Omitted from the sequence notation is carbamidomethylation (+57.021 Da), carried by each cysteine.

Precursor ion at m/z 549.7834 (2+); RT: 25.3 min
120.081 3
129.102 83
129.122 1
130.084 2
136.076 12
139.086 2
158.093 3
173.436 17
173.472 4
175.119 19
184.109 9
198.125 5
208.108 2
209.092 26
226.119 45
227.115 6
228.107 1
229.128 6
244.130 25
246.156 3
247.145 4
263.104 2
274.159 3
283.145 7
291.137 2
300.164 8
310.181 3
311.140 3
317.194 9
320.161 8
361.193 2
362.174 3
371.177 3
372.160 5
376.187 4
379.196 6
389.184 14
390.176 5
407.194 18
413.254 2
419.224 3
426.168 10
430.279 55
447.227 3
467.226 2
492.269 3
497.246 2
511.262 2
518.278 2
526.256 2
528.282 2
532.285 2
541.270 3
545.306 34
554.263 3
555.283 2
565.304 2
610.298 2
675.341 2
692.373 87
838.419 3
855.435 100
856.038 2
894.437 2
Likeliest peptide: DKYFDIAAR
Confidence in the match: 0.99
Modified residues: none
Formula: C50H75N13O15
Calculated monoisotopic mass: 1097.5506 Da
Precursor mass error: +1.5 ppm
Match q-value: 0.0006
Protein's organism: Fusobacterium nucleatum
Order not shown by the fragments: none
Labelled peaks:
y1+ 175.119
y2+ 246.156
y3+ 317.194
y4+ 430.279
y5+ 545.306
y6+ 692.373
y7+ 855.435
y8++ 492.269
b2+ 244.130
b3+ 407.194
b4+ 554.263
y1-NH3+ 158.093
y2-NH3+ 229.128
y3-NH3+ 300.164
y4-NH3+ 413.254
y5-NH3+ 528.282
y6-NH3+ 675.341
y7-NH3+ 838.419
b2-H2O+ 226.119
b3-H2O+ 389.184
a3+ 379.196
precursor-NH3++ 541.270
internal FD 263.104
internal YF-CO 283.145
internal YF 311.140
internal FDI 376.187
internal YFD 426.168
internal FDIA 447.227
immonium F 120.081
immonium Y 136.076

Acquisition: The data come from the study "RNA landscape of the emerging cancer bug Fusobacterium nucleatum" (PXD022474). Sample origin: Fusobacterium nucleatum subsp. nucleatum ATCC 23726. The peptides come from proteins digested with trypsin. For these measurements the instrument was Orbitrap Fusion and fragmentation was done by HCD.